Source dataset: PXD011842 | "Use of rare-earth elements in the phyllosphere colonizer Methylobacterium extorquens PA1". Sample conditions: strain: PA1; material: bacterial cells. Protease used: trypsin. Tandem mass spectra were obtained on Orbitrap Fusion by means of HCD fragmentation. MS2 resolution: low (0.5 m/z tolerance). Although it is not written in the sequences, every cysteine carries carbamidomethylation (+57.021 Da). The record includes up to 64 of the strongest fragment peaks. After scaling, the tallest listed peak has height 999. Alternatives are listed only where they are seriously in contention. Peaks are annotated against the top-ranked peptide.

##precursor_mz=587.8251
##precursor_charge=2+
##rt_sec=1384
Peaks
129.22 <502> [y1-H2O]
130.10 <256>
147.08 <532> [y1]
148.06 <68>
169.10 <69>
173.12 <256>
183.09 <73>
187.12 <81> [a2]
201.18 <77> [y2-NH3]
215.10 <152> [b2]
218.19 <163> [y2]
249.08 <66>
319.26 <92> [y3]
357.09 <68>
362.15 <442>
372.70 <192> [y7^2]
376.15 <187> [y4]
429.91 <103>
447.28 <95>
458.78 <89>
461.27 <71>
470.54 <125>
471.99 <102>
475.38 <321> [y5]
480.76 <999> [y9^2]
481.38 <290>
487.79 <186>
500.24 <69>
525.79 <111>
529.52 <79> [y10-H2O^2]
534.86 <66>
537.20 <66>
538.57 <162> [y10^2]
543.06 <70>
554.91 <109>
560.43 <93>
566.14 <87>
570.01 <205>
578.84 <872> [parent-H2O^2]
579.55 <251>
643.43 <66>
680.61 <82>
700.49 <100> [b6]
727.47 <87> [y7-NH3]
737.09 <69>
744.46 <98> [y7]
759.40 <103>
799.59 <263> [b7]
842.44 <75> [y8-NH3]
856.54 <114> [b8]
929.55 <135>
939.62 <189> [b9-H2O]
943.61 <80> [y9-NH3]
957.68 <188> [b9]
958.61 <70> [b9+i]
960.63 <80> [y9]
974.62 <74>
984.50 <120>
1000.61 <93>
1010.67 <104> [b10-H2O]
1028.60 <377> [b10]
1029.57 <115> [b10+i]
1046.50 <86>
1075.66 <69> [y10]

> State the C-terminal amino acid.
The residue is lysine (K).

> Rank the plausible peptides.
VDTDRIVGTAK (prob. 99%)

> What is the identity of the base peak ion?
m/z 480.76 is labelled y9^2, which refers to the last 9 residues (TDRIVGTAK), charge 2+.